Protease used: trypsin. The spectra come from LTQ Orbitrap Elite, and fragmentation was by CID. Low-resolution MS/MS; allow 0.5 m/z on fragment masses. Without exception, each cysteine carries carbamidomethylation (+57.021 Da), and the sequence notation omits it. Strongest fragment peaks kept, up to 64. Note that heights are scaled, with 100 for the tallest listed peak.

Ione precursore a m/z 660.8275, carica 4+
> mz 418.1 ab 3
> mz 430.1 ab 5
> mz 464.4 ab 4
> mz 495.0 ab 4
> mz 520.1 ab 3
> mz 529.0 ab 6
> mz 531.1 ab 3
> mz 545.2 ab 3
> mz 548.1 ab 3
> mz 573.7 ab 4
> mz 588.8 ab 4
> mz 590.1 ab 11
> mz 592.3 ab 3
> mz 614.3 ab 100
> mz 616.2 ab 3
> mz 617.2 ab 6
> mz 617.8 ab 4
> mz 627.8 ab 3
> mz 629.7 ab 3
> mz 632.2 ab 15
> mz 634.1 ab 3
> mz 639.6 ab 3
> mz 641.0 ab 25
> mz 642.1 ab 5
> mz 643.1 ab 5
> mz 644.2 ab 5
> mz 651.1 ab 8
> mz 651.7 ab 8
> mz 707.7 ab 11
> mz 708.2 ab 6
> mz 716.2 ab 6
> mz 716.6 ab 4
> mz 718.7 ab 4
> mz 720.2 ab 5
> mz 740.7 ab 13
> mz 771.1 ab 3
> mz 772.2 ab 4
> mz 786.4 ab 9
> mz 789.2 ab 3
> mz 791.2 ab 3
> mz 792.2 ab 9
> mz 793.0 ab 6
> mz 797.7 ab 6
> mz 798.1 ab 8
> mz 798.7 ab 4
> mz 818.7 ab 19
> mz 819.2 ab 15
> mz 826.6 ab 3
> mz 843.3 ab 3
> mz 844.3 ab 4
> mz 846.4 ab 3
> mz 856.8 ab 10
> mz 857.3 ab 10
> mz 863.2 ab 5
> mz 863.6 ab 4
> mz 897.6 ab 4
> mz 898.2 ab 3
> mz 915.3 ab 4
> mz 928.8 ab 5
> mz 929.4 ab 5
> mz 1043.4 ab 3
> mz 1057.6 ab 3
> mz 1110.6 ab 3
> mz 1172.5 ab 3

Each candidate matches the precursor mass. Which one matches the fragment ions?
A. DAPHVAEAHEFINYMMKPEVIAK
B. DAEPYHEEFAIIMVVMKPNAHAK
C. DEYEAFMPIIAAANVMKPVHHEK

Result: A, DAPHVAEAHEFINYMMKPEVIAK.

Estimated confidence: very strong
Peak annotations: 641.0 -> y16 3+; 720.2 -> b7; 740.7 -> y19 3+; 786.4 -> y20 3+; 792.2 -> y13 2+; 818.7 -> y21 3+; 857.3 -> y14 2+; 1057.6 -> b10